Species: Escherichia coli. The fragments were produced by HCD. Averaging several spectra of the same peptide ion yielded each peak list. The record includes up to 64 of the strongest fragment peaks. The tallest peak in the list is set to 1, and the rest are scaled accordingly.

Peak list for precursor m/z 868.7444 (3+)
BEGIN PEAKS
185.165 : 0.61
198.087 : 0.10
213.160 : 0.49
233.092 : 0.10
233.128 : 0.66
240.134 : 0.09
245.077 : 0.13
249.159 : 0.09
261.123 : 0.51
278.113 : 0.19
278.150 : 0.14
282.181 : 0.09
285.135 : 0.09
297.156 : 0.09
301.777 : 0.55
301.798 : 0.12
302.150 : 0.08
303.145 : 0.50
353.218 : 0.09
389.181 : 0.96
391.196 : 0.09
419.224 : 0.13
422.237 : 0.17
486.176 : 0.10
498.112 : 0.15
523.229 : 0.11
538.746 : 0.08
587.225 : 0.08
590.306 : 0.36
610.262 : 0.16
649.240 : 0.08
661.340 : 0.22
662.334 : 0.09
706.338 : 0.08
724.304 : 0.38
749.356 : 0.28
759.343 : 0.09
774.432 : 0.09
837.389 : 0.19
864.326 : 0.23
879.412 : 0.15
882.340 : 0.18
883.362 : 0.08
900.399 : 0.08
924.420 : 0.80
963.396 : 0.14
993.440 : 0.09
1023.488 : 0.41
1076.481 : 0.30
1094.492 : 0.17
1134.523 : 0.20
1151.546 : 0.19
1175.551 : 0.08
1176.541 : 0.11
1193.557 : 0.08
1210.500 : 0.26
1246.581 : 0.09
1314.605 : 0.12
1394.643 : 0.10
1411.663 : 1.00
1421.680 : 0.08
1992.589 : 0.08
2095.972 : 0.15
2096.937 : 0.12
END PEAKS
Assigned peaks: 303.145 y2+; 523.229 y4+; 610.262 y5+; 724.304 y6+; 837.389 y7+; 924.420 y8+; 1023.488 y9+; 1151.546 y10+; 1314.605 y11+; 1411.663 y12+; 706.338 y12++; 213.160 b2+; 993.440 b10+; 1094.492 b11+; 1193.557 b12+; 285.135 y2-H2O+; 1134.523 y10-NH3+; 1394.643 y12-NH3+; 2096.937 y19-H2O+; 1076.481 b11-H2O+; 1175.551 b12-H2O+; 1176.541 b12-NH3+; 185.165 a2+; 233.128 internal-PY-CO; 261.123 internal-PY; 278.113 internal-GGY; 389.181 internal-PYQ; 391.196 internal-YQV
Putative peptide: IVGGYTC(cam)GANTVPYQVSLNSGYHF
P(correct): 99%
Formula: C117H170N30O36S | Intensity explained: 63% | Residues whose order the peaks leave open: I1-V2, G3-N10, G21-Y22, H23-F24